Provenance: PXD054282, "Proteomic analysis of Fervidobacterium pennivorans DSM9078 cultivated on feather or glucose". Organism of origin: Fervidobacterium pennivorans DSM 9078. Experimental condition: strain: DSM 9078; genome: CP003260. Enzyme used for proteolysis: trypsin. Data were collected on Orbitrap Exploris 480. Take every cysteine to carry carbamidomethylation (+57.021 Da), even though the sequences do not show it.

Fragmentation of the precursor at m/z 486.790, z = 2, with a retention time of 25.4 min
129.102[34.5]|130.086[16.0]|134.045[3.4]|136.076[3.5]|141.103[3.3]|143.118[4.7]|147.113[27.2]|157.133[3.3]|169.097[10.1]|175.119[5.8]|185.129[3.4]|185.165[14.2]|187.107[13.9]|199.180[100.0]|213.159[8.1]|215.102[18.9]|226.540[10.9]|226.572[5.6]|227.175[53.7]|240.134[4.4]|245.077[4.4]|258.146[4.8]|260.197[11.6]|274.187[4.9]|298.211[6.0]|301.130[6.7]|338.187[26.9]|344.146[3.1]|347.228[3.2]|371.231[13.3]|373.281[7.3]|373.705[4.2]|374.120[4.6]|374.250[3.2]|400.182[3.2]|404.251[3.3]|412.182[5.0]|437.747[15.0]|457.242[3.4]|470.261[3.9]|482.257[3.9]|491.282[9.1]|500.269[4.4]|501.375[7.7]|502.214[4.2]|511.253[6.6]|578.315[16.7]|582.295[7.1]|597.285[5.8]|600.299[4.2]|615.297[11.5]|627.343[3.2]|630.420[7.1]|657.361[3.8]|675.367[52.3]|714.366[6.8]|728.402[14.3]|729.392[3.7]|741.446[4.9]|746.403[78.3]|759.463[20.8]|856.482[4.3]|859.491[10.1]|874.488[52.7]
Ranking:
1. IIAPSSGTVK, high, 99%
Chemical formula: C43H77N11O14 | Theoretical neutral mass: 971.5651 Da | Explained intensity: 57% | Cleavages seen: 8 of 9 | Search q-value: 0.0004 | Source protein: DNA-directed RNA polymerase subunit beta' (rpoC, H9UF08) | Location: 316-325 | Observed mass: 971.565 Da
Matched peaks: 147.113 -> y1 +K, 347.228 -> y3 +TV, 404.251 -> y4 +G, 491.282 -> y5 +S, 578.315 -> y6 +S, 675.367 -> y7 +P, 338.187 -> y7++, 746.403 -> y8 +A, 373.705 -> y8++, 859.491 -> y9 +I, 227.175 -> b2 +II, 298.211 -> b3 +A, 129.102 -> y1-H2O, 130.086 -> y1-NH3, 657.361 -> y7-H2O, 199.180 -> a2, 141.103 -> AP-CO internal, 157.133 -> IA-CO internal, 169.097 -> AP internal, 185.129 -> IA internal, 240.134 -> GTV-H2O internal, 258.146 -> GTV internal
Likely also present: VDEEKLLK (2+, m/z 487.28): 215.102 -> b2, 260.197 -> y2, 344.146 -> b3, 373.281 -> y3, 501.375 -> y4, 630.420 -> y5, 714.366 -> b6, 759.463 -> y6, 874.488 -> y7